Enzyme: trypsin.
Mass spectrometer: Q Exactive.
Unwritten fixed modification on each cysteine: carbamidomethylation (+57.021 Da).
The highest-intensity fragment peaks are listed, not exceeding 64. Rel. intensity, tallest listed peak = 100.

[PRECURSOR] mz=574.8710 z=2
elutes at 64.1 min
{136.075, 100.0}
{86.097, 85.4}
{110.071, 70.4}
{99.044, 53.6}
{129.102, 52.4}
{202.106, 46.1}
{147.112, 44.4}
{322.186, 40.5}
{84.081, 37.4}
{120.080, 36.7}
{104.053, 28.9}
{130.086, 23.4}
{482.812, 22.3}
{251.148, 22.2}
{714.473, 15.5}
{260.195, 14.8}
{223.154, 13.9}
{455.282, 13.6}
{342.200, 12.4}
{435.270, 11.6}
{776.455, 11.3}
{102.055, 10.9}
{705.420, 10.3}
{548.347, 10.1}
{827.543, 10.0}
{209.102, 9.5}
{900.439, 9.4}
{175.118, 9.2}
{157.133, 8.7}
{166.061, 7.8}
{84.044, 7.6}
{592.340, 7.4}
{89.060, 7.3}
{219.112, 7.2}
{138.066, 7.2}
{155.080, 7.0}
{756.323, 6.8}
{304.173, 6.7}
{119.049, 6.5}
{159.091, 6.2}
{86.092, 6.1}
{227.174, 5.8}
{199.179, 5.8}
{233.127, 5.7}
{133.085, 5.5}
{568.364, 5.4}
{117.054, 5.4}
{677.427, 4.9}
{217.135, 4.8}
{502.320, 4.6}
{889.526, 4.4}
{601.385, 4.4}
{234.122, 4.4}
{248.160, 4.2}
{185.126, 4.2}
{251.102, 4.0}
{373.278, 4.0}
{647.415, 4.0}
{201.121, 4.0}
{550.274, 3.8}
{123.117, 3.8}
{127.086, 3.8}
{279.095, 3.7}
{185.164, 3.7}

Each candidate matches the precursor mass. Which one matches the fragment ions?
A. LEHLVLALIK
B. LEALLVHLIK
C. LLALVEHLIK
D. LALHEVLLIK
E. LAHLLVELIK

Chosen: E (LAHLLVELIK).

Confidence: near certain, 99%
Matched peaks: [(147.11, "y(1) +K"), (260.20, "y(2) +I"), (373.28, "y(3) +L"), (502.32, "y(4) +E"), (601.39, "y(5) +V"), (714.47, "y(6) +L"), (827.54, "y(7) +L"), (482.81, "y(8) 2+ +H"), (185.13, "b(2) +LA"), (322.19, "b(3) +H"), (435.27, "b(4) +L"), (548.35, "b(5) +L"), (647.42, "b(6) +V"), (776.46, "b(7) +E"), (889.53, "b(8) +L"), (129.10, "y(1)-H2O"), (130.09, "y(1)-NH3"), (304.17, "b(3)-H2O"), (157.13, "a(2)"), (342.20, "int(LVE)"), (455.28, "int(LLVE)"), (84.04, "immonium E-H2O"), (84.08, "immonium K-NH3"), (86.10, "immonium L/I"), (102.06, "immonium E"), (110.07, "immonium H")]